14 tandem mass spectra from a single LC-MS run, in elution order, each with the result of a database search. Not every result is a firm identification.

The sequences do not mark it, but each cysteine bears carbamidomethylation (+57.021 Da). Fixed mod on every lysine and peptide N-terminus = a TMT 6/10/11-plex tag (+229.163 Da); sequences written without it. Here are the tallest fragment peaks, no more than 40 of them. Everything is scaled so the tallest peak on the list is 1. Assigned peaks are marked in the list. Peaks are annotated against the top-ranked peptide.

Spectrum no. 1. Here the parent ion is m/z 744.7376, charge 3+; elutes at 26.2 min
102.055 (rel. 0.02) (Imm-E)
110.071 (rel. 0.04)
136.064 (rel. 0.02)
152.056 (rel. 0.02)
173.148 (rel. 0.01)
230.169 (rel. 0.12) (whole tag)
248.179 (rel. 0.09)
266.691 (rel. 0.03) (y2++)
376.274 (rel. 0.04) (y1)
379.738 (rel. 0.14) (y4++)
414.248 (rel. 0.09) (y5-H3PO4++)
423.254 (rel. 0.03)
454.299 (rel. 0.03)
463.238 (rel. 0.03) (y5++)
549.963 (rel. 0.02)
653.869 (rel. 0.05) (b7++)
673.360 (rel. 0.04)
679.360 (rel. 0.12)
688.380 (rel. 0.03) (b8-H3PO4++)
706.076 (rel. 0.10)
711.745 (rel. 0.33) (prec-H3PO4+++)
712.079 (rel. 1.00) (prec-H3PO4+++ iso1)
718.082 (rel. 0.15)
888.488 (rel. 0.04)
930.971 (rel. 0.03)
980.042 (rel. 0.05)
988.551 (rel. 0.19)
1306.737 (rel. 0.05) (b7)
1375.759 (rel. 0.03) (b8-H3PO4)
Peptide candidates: {"EKLQSFDS[Phospho]PERK via the M+1 peak": "moderate"}

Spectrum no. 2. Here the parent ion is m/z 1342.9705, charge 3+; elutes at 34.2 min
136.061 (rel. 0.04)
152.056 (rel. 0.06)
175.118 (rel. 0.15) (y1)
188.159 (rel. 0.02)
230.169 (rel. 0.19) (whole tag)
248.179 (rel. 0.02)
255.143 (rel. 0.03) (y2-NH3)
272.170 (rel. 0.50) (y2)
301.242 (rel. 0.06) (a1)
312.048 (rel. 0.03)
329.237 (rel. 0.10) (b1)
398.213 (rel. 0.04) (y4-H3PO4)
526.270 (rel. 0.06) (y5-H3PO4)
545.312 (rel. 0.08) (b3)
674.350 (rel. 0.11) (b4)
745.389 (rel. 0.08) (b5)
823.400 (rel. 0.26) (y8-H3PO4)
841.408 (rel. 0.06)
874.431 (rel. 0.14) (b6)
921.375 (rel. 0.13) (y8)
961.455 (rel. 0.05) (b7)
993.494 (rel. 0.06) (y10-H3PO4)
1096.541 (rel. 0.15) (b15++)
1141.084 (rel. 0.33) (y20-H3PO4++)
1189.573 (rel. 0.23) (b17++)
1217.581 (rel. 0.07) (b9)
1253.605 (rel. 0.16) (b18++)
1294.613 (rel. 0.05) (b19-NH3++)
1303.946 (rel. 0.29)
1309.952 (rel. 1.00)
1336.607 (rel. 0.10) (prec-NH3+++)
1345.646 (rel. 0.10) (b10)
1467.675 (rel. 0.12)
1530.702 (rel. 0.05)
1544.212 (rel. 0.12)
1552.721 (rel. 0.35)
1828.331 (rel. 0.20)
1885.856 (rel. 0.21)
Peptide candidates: {"VSEEAESQQQWDTSKGEQVSQNGLPAEQGS[Phospho]PR via the M+2 peak": "very strong"}
Formula: C159[13C]8H265N46[15N]2O65P
Monoisotopic mass: 4023.8853 Da
From protein: Spectrin beta chain, non-erythrocytic 1 (SPTBN1, Q01082)
Location: 2109-2140
Stretches of unproven order: S2-E3, W11-K15, G16-E17, V19-L24, P25-S30

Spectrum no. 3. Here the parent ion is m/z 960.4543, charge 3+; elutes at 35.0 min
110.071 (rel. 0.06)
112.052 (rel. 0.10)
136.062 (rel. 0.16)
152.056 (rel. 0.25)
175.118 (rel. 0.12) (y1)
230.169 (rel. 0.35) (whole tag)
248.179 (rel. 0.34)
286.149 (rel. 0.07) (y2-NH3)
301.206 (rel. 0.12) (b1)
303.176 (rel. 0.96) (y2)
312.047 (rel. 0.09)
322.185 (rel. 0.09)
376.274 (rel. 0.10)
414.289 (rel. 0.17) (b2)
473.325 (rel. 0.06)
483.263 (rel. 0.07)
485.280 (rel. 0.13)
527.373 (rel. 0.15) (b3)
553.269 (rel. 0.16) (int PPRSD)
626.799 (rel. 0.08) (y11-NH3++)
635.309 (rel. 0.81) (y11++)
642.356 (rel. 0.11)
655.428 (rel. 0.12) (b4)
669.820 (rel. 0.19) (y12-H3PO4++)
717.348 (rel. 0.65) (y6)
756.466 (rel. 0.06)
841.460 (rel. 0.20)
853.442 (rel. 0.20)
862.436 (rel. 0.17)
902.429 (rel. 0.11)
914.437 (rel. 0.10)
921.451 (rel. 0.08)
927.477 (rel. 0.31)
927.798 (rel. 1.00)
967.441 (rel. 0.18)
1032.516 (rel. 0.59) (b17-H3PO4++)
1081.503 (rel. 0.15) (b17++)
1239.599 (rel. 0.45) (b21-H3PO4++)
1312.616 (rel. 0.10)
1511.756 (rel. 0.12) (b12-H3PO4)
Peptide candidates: {"ALIQTCLNSPDS[Phospho]PPRSDPTTDQR via the M+1 peak": "strong"}
Formula: C113[13C]4H194N34[15N]O45PS
Monoisotopic mass: 2877.3531 Da
From protein: Serum response factor (SRF, P11831)
Location: 213-235
Stretches of unproven order: T5-S12, P13-D17, P18-D21

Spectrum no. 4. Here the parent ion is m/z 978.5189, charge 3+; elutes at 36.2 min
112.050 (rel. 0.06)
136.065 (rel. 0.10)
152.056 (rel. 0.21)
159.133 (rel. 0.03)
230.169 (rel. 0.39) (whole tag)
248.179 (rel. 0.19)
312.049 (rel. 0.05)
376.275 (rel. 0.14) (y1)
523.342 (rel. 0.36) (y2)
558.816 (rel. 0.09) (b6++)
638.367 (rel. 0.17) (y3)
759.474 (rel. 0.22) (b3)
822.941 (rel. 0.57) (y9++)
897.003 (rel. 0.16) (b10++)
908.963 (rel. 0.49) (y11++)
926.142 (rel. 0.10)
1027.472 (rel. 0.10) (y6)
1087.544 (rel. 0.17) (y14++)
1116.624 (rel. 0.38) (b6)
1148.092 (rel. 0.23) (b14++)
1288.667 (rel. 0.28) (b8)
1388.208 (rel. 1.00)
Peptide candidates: {"GKDIEDGDKFICNDDFK via the M+1 peak": "very strong"}
Formula: C118[13C]16H210N26[15N]4O40S
Monoisotopic mass: 2931.5459 Da
From protein: Cullin-4B (CUL4B, Q13620)
Location: 799-815
Stretches of unproven order: G1-D3, I4-D6, G7-D8, K9-F10, C12-D14

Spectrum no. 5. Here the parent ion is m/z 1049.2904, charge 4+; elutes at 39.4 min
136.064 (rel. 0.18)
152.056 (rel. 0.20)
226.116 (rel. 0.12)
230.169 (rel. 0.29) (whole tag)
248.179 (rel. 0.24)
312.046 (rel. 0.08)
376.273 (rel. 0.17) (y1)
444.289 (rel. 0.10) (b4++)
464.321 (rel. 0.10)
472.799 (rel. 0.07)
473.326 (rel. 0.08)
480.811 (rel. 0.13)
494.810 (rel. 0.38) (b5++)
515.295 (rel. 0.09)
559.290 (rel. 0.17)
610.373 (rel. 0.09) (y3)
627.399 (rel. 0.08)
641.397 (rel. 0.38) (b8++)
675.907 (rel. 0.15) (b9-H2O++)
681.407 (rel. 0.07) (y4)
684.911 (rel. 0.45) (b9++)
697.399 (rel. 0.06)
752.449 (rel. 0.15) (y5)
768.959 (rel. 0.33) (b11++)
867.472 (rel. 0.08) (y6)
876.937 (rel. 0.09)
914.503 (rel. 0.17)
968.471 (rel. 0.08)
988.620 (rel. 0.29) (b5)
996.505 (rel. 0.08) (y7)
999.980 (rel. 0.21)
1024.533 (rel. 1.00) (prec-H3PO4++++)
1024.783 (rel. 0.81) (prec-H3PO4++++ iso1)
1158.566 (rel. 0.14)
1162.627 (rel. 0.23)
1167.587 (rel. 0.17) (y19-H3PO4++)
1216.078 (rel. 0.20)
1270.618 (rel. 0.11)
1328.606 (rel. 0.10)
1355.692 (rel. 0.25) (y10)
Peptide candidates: {"AKTQTPPVSPAPQPTEERLPSS[Phospho]PVYEDAASFK via the M+1 peak": "moderate", "AKTQTPPVSPAPQPTEERLPS[Phospho]SPVYEDAASFK via the M+1 peak": "very weak", "AKTQTPPVSPAPQPT[Phospho]EERLPSSPVYEDAASFK via the M+1 peak": "very weak"}
Same sequence; the site is what is uncertain.
From protein: Src substrate cortactin (CTTN, Q14247)
Location: 397-428

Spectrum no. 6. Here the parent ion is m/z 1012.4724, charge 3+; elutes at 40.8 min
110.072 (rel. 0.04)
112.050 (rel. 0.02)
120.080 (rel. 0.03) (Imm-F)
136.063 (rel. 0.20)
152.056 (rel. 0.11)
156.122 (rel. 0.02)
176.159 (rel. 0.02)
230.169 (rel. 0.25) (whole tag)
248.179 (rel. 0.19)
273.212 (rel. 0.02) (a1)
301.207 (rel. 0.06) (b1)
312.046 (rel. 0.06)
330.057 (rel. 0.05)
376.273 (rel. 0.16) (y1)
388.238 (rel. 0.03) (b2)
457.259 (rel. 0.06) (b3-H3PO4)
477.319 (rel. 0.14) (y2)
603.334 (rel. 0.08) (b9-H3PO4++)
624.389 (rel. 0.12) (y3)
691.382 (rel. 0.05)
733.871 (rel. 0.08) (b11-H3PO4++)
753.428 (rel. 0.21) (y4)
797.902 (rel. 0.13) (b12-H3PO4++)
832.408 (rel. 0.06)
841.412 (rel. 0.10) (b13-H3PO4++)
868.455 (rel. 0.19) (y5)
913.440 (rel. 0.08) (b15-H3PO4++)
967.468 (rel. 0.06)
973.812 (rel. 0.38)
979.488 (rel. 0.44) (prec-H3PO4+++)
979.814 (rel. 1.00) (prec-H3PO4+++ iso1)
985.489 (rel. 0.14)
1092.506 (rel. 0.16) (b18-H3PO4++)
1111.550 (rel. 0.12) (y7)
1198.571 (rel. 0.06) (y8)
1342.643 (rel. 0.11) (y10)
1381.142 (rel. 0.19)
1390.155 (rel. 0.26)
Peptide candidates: {"ASS[Phospho]KGGGGYTCQSGSGWDEFTK via the M+1 peak": "strong"}
Formula: C119[13C]12H200N30[15N]3O45PS
Monoisotopic mass: 3033.4148 Da
From protein: Desmoplakin (DSP, P15924)
Location: 164-185
Stretches of unproven order: S3-Q12, S13-G14, G16-W17

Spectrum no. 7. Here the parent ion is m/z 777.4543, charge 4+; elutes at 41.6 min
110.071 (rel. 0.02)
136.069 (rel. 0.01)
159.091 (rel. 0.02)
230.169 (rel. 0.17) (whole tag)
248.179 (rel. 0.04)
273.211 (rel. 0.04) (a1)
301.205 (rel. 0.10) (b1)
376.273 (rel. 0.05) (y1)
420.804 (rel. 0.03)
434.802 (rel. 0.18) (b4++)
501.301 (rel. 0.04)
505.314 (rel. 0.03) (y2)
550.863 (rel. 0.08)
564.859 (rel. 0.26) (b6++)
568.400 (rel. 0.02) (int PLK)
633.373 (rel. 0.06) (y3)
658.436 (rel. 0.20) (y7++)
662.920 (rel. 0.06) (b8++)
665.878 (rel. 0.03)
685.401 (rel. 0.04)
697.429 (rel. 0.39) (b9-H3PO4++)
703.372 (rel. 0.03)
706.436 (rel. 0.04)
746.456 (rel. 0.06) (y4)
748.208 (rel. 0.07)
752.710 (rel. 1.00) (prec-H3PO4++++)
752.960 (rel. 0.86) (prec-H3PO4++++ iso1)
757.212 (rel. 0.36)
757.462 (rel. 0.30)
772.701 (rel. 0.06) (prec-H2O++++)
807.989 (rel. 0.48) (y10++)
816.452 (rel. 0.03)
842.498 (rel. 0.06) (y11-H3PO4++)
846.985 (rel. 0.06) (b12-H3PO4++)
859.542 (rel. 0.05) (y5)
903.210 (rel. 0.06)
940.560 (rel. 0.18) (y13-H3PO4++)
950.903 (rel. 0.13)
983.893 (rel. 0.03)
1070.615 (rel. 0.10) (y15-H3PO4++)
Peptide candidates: {"APLKPYPVS[Phospho]PSDKVLIQEK via the M+1 peak": "very strong"}
Formula: C130[13C]16H242N27[15N]4O39P
Monoisotopic mass: 3104.8062 Da
From protein: Isoleucine--tRNA ligase, cytoplasmic (IARS1, P41252)
Location: 1039-1057
Stretches of unproven order: P2-K4, P5-Y6, P7-V8, P10-D12, K13-V14

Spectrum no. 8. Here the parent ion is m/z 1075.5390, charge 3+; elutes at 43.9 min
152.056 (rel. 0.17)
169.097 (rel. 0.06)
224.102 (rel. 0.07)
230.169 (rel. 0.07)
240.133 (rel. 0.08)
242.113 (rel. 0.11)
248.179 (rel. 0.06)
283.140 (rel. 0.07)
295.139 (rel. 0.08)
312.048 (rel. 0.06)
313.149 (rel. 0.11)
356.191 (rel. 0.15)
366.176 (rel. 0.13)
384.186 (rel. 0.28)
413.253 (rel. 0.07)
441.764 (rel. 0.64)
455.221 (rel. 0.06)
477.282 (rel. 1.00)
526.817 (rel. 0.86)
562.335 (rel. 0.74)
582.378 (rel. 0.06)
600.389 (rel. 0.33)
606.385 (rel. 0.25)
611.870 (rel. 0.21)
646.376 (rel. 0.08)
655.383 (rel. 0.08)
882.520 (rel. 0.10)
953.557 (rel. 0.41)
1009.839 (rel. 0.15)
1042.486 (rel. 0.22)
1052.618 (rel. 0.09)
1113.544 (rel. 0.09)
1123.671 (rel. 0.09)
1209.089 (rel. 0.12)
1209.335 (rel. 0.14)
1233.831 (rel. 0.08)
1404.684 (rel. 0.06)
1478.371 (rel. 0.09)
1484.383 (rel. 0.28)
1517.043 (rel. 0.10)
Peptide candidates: no reliable match

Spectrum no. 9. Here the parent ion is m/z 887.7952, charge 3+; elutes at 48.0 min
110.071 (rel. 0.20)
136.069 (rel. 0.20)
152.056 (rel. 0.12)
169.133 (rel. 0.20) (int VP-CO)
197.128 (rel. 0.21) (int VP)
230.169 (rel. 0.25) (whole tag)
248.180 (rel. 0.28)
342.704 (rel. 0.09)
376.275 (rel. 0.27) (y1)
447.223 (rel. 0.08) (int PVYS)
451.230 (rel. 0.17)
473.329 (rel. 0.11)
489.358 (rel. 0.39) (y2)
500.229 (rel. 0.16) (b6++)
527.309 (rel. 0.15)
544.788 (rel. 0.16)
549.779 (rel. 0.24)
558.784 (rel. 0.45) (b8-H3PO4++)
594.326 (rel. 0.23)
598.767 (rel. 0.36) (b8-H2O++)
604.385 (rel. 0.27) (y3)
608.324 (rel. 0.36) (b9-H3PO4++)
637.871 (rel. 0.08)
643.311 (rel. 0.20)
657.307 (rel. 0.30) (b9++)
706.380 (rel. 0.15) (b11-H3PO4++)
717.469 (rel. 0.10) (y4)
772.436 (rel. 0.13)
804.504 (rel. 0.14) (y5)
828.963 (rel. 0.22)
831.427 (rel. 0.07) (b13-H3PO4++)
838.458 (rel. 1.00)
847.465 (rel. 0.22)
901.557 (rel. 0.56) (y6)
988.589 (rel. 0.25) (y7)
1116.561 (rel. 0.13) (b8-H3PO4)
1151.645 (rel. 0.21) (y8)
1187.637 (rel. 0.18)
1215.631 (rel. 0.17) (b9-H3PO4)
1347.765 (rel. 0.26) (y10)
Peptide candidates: {"RSLS[Phospho]MDSQVPVYSPSIDLK via the M+1 peak": "weak", "RS[Phospho]LSMDSQVPVYSPSIDLK via the M+1 peak": "very weak", "RSLSMDS[Phospho]QVPVYSPSIDLK via the M+1 peak": "very weak"}
Same sequence; the site is what is uncertain.
From protein: Zinc finger and BTB domain-containing protein 21 (ZBTB21, Q9ULJ3)
Location: 342-360

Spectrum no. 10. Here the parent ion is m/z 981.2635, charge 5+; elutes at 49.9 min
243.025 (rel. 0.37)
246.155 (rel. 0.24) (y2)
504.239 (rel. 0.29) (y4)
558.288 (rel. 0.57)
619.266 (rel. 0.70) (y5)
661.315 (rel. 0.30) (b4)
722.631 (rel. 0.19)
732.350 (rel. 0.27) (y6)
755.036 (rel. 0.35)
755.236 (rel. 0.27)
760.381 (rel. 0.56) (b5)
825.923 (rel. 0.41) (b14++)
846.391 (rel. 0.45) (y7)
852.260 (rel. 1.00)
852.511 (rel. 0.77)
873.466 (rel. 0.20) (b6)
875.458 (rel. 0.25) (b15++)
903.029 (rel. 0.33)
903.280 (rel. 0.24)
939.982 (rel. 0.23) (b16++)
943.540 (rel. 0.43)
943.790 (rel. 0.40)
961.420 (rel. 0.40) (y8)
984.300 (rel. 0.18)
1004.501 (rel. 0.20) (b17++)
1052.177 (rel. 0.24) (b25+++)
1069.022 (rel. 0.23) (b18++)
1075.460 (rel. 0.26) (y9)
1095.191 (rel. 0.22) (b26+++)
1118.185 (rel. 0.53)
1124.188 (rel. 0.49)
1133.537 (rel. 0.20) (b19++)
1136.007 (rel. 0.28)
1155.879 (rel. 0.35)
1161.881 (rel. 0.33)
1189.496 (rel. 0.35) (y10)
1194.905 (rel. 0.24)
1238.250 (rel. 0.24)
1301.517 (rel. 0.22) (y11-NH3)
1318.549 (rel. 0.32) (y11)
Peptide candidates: {"MENGVLGNALEGVHVEEEEGEKTEDESLVENNDNIDEEAR via the M+2 peak": "very strong"}
Formula: C196[13C]8H325N53[15N]2O82S
Monoisotopic mass: 4899.2882 Da
From protein: Nuclear autoantigenic sperm protein (NASP, P49321)
Location: 101-140
Stretches of unproven order: M1-G4, G7-H14, G20-D25, S27-V29, A39-R40

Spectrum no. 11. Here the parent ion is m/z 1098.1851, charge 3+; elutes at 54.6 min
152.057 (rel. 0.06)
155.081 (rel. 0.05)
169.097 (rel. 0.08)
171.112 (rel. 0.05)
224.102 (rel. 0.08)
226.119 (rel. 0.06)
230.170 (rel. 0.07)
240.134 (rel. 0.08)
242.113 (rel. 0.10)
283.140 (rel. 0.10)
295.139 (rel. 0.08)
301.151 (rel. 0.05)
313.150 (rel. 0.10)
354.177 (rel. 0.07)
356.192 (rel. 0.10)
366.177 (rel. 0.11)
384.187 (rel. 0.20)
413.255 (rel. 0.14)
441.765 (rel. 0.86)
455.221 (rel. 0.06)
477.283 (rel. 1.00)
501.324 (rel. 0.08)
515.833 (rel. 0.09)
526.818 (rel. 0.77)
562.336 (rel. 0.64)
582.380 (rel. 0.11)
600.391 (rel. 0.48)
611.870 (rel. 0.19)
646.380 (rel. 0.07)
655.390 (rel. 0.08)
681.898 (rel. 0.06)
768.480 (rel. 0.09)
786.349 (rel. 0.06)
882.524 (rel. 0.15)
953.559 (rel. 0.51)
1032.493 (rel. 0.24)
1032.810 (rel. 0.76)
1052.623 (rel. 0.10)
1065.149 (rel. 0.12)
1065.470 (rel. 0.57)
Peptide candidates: no peptide assigned

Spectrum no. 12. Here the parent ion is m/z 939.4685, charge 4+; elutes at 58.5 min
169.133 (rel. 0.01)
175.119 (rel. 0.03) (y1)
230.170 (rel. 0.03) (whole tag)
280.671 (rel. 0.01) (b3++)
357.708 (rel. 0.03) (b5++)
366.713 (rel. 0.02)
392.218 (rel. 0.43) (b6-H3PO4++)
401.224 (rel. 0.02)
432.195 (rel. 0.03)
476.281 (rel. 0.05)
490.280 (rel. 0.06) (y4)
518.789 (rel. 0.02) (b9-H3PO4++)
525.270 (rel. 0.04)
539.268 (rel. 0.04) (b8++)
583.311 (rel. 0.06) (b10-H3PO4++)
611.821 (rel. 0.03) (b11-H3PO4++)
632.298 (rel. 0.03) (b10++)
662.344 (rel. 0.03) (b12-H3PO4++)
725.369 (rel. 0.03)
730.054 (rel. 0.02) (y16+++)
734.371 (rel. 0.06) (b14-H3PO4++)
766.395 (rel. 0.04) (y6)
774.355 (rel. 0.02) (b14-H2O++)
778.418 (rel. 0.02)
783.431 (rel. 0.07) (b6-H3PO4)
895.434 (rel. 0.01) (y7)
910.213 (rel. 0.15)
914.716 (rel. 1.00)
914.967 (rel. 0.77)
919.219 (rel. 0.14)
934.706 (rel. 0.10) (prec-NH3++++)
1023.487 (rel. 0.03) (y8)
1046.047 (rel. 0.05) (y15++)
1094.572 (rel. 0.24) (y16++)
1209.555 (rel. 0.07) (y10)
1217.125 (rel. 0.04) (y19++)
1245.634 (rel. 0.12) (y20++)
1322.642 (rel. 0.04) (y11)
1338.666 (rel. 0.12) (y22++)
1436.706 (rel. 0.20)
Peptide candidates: {"SRSPGS[Phospho]PVGEGTGSPPKWQIGEQEFEALMR via the M+2 peak": "strong"}
Formula: C155[13C]8H257N42[15N]2O53PS
Monoisotopic mass: 3751.8435 Da
From protein: Alpha-adducin (ADD1, P35611)
Location: 353-382
Stretches of unproven order: S1-S3, P4-G5, S6-V8, G9-E10, T12-S14, P16-Q19, G21-E22, F25-E26, A27-M29

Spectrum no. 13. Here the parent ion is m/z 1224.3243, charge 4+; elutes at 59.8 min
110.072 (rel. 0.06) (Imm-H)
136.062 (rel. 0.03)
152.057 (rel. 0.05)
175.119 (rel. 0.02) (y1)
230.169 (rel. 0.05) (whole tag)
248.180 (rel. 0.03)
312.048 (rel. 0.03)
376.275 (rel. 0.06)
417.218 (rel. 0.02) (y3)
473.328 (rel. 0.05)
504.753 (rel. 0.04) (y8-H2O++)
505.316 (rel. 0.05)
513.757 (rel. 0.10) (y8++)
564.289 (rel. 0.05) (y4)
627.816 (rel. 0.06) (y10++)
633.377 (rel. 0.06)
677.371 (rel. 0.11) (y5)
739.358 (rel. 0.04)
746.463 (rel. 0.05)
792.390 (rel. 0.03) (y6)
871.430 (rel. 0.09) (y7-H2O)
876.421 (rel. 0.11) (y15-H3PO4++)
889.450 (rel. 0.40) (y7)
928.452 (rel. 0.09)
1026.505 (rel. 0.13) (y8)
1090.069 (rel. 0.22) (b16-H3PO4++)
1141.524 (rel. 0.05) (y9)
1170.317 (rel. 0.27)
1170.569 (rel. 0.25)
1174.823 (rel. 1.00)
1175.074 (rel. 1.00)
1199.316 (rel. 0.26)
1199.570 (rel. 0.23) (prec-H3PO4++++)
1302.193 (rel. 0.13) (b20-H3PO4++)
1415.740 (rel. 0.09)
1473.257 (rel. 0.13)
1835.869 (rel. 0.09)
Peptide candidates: {"T[Phospho]GEKPNGSVEPERELDLPVDLDDIS[Phospho]EADLDHPDLFQNR via the M+1 peak": "weak", "TGEKPNGS[Phospho]VEPERELDLPVDLDDIS[Phospho]EADLDHPDLFQNR via the M+1 peak": "weak"}
Same sequence; the site is what is uncertain.
From protein: Secretogranin-2 (SCG2, P13521)
Location: 371-408

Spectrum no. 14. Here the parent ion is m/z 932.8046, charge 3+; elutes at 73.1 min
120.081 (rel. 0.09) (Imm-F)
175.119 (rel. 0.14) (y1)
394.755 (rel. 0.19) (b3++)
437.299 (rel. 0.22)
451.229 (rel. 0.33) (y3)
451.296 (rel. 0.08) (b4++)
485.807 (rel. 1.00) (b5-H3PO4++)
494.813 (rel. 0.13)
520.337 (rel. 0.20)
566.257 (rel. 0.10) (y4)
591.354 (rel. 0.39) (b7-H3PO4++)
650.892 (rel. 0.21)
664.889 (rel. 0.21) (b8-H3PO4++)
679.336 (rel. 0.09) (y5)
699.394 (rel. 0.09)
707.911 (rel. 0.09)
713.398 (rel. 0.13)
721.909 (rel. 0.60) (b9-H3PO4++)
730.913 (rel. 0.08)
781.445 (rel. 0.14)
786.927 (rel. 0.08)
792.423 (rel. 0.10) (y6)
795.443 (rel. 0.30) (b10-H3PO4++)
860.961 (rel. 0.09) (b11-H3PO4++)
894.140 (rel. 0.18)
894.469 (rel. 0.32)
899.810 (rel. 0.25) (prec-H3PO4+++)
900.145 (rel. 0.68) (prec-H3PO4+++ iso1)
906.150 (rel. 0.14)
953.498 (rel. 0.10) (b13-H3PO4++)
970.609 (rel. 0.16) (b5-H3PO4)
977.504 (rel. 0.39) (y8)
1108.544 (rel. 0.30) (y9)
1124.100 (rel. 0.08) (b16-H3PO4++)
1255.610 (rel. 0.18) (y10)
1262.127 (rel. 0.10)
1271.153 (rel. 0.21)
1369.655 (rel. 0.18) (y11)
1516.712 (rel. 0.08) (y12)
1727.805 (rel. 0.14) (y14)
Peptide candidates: {"KSNIS[Phospho]PNFNFMGQLLDFER via the M+1 peak": "very strong"}
Formula: C117[13C]8H194N29[15N]2O37PS
Monoisotopic mass: 2794.3919 Da
Stretches of unproven order: K1-N3, P6-N7, G12-Q13, F17-E18

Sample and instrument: Organism of origin: Homo sapiens. Experimental condition: strain: NCI-H1155; material: cells; health: lung cancer cell line; dose: 1 µM; time: 3 h; extract: IMAC phosphopeptide enrichment; tmt channels: DMSO vehicle, foretinib, cabozantinib (duplicates each). Protein digestion was performed with trypsin. Tandem mass spectra were obtained on Q Exactive.